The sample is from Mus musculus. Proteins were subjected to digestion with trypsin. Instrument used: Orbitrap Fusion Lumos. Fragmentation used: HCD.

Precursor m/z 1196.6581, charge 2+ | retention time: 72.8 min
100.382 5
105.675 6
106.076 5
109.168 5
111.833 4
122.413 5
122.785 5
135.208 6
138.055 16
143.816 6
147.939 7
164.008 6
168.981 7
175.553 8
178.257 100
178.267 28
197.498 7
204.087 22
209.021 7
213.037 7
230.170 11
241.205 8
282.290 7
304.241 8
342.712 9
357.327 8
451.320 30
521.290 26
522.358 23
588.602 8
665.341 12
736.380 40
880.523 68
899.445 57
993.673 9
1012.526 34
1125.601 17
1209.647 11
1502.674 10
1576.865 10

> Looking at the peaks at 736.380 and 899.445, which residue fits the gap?
The observed gap, 163.065, agrees with the residue mass of tyrosine (Y), 163.063.

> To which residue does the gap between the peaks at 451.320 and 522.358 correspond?
gap=71.038; residue=alanine (A); residue mass=71.037

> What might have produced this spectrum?
[+304.2071]-TDSGAYILTATNPGGFAK[+304.2071]
Est. probability: 99%

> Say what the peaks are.
451.320 (y1); 521.290 (b2); 522.358 (y2); 665.341 (b4); 736.380 (b5); 880.523 (y6); 899.445 (b6); 1012.526 (b7); 1125.601 (b8)

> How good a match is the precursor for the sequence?
Compared with the calculated m/z (1196.6538), the error amounts to +3.6 ppm.

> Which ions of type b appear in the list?
b2, b4, b5, b6, b7 and b8.

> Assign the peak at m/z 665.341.
m/z 665.341 is labelled b4, which refers to the first 4 residues (TDSG), charge 1+.